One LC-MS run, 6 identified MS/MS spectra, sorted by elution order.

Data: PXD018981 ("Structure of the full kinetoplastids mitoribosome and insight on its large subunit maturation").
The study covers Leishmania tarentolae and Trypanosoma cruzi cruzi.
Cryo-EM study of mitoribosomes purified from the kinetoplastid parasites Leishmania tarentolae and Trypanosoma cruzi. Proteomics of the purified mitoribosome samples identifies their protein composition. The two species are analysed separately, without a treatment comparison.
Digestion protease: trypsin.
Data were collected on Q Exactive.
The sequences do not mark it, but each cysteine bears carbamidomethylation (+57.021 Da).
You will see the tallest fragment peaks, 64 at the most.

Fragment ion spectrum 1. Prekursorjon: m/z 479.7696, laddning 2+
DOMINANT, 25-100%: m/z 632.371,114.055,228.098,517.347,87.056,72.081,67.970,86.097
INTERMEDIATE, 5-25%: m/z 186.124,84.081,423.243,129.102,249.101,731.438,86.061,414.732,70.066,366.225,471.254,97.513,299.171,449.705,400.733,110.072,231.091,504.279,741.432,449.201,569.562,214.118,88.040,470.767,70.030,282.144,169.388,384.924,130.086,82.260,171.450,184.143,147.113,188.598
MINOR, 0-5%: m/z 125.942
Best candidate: (+42.01)-ANVDLRTK
Estimated probability: 99%
Error: +0.3 ppm
Cleavages seen: 5 of 7
Neutral mass: 957.525 Da
Fragment assignments:
mz,ion
72.081,V immonium
84.081,K-NH3 immonium
86.061,a_1
86.097,L/I immonium
87.056,N immonium
88.040,D immonium
114.055,b_1
129.102,y_1-H2O
130.086,y_1-NH3
147.113,y_1
186.124,int NV-CO
214.118,int NV
228.098,b_2
299.171,a_3
366.225,y_6^2
414.732,y_7-NH3^2
423.243,y_7^2
470.767,p-H2O^2
471.254,p-NH3^2
517.347,y_4
632.371,y_5
731.438,y_6

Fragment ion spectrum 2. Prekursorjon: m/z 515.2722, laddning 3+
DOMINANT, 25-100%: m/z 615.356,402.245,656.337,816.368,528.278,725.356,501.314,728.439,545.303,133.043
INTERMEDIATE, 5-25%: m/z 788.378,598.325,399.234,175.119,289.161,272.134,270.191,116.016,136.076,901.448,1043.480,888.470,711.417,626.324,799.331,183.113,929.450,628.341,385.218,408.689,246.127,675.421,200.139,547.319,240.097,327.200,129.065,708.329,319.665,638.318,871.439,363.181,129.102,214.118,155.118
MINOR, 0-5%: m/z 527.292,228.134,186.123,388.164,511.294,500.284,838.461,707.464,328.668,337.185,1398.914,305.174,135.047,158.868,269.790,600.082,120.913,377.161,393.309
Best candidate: RLEEQCLNVINR
Estimated probability: 99%
Error: +0.7 ppm
Cleavages seen: 10 of 11
Neutral mass: 1542.795 Da
Fragment assignments:
mz,ion
133.043,C(cam) immonium
175.119,y_1
186.123,int NV-CO
200.139,int LN-CO
214.118,int NV
228.134,int LN
270.191,b_2
272.134,y_2-NH3
289.161,y_2
319.665,b_5-H2O^2
327.200,int LNV
328.668,b_5^2
385.218,y_3-NH3
388.164,int CLN
399.234,b_3
402.245,y_3
408.689,b_6^2
500.284,a_4
501.314,y_4
528.278,b_4
598.325,y_5-NH3
615.356,y_5
628.341,a_5
638.318,b_5-H2O
656.337,b_5
711.417,y_6-NH3
728.439,y_6
799.331,b_6-NH3
816.368,b_6
871.439,y_7-NH3
888.470,y_7
901.448,a_7
929.450,b_7
1043.480,b_8

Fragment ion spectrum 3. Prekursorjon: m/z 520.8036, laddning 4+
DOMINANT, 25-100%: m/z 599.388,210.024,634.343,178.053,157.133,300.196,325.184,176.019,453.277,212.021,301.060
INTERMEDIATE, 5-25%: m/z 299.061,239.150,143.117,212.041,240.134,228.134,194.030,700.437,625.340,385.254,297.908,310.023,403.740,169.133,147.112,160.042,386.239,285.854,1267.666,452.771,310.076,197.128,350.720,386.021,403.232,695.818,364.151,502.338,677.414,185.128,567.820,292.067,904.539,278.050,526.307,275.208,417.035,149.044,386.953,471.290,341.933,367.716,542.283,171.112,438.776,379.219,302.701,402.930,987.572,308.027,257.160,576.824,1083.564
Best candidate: ALKNLHGAVFTDLTPVQKK
Estimated probability: 99%
Error: +0.6 ppm
Cleavages seen: 13 of 18
Neutral mass: 2079.185 Da
Fragment assignments:
mz,ion
147.112,y_1
157.133,a_2
185.128,b_2
228.134,int GAV
275.208,y_2
300.196,y_5^2
350.720,y_6^2
364.151,int FTD
367.716,b_7^2
385.254,y_3-H2O
386.239,y_3-NH3
403.232,b_8^2
452.771,b_9^2
502.338,y_4
526.307,b_10^2
567.820,b_11-H2O^2
576.824,b_11^2
599.388,y_5
625.340,b_12-H2O^2
634.343,b_12^2
677.414,b_6
700.437,y_6
904.539,b_9
1267.666,b_12

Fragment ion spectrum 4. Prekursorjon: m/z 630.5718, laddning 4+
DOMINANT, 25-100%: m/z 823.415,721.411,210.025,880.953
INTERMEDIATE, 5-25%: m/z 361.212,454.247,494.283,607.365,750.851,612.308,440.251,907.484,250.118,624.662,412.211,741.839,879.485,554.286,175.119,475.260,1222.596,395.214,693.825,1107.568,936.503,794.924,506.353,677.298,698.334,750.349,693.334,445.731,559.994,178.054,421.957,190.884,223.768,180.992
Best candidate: TRHVLNWLNYDGNLPNHNSVR
Estimated probability: 99%
Error: +0.1 ppm
Cleavages seen: 13 of 20
Neutral mass: 2518.258 Da
Fragment assignments:
mz,ion
175.119,y_1
361.212,b_6^2
395.214,b_3
412.211,y_7^2
445.731,b_7-NH3^2
454.247,b_7^2
475.260,y_4
494.283,b_4
554.286,y_10^2
607.365,b_5
693.334,y_12^2
698.334,b_11-NH3^2
721.411,b_6
741.839,y_13-NH3^2
750.349,y_13^2
823.415,y_7
907.484,b_7
936.503,y_8
1107.568,y_10
1222.596,y_11

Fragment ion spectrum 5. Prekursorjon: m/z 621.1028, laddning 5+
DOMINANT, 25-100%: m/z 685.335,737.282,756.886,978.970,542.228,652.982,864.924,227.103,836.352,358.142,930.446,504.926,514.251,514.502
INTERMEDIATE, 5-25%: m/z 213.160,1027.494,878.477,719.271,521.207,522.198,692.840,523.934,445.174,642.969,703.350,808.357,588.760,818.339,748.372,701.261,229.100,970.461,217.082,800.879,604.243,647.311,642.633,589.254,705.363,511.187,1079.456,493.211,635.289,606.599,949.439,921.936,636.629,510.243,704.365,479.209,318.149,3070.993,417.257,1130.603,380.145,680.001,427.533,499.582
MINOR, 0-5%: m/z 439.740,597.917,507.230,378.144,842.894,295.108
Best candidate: VIPEMYTDVPPMTDPERHDFSNIRNK
Estimated probability: 90%
Error: +1.0 ppm
Cleavages seen: 9 of 25
Neutral mass: 3100.478 Da
Fragment assignments:
mz,ion
213.160,b_2
217.082,int TD
227.103,int PE
229.100,int PM
295.108,int MY
358.142,int PEM
380.145,int YTD
417.257,y_3
439.740,y_7^2
445.174,int PMTD
504.926,y_12^3
511.187,int MYTD
521.207,int PEMY
542.228,int PPMTD
635.289,int PERHD
652.982,y_16^3
685.335,y_17^3
737.282,int PEMYTD
748.372,y_12-NH3^2
756.886,y_12^2
864.924,y_14^2
878.477,y_7
921.936,y_15-NH3^2
930.446,y_15^2
949.439,b_8
970.461,y_16-NH3^2
978.970,y_16^2
1027.494,y_17^2

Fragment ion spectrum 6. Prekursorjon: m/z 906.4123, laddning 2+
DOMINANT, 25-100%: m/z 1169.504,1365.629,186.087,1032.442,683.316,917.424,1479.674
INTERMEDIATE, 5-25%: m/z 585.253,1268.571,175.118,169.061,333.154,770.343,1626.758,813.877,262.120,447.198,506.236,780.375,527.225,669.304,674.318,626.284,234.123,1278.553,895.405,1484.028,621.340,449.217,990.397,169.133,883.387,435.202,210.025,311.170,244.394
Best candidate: GQFNPVHDFTYAMER
Estimated probability: 99%
Error: +0.2 ppm
Cleavages seen: 12 of 14
Neutral mass: 1810.810 Da
Fragment assignments:
mz,ion
169.061,b_2-NH3
175.118,y_1
186.087,b_2
234.123,int FN-CO
262.120,int FN
311.170,int NPV
333.154,b_3
435.202,y_3
447.198,b_4
449.217,int PVHD
506.236,y_4
527.225,b_5-NH3
585.253,y_9^2
626.284,b_6-NH3
669.304,y_5
674.318,y_11-H2O^2
683.316,y_11^2
770.343,y_6
780.375,b_7
813.877,y_13^2
895.405,b_8
917.424,y_7
1032.442,y_8
1169.504,y_9
1268.571,y_10
1365.629,y_11
1479.674,y_12
1626.758,y_13